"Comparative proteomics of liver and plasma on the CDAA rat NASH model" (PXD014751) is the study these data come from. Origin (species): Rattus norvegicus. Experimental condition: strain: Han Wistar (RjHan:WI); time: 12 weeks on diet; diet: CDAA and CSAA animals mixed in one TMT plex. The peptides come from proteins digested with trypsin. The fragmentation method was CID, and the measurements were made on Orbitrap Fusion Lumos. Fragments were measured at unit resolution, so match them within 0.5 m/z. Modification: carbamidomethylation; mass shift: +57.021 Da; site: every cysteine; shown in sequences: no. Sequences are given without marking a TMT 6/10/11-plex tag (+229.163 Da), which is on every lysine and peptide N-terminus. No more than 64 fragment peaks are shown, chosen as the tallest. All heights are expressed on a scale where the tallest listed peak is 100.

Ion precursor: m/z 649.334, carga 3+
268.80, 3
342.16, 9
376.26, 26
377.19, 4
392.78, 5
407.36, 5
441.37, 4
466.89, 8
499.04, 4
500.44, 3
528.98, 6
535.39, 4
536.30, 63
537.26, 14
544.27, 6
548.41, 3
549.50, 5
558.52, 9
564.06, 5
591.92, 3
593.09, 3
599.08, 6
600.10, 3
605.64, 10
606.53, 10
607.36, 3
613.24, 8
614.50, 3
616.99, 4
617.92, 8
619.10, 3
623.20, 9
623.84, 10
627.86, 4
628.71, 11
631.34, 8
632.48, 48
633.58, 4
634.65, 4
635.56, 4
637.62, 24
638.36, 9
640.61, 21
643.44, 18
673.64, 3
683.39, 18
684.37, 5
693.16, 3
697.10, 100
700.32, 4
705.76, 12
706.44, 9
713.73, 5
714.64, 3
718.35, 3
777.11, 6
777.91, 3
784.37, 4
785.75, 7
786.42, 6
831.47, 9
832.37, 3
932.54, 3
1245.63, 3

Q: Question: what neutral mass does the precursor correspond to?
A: Evaluating 3 × (m/z − 1.00728) gives 1944.980 Da.

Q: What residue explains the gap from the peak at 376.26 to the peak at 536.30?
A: The distance between the peaks is 160.04, which fits the residue mass of cysteine (C) with carbamidomethylation, 160.03.

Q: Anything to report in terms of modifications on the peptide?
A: No, none to report.

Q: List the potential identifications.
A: NSISSITDDTFCK (confidence 99%)

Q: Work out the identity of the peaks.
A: 342.16 = y3^2+; 376.26 = y1; 377.19 = y1 iso1; 392.78 = y4^2+; 407.36 = b6-18^2+; 466.89 = b7^2+; 536.30 = y2; 537.26 = y2 iso1; 544.27 = b3; 558.52 = y7^2+; 623.20 = b10-18^2+; 631.34 = b4; 632.48 = b10^2+; 643.44 = precursor-18^3+; 683.39 = y3; 684.37 = y3 iso1; 697.10 = b11-18^2+; 700.32 = b5-18; 705.76 = b11^2+; 718.35 = b5; 784.37 = y4; 831.47 = b6; 832.37 = b6 iso1; 932.54 = b7; 1245.63 = b10-18

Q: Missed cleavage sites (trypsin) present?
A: Missed sites: 0.

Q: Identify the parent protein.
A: Mimecan (Ogn, A0ABK0M5J2), residues 350 to 362.

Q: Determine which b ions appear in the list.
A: b3, b4, b5, b6, b7, b10 and b11.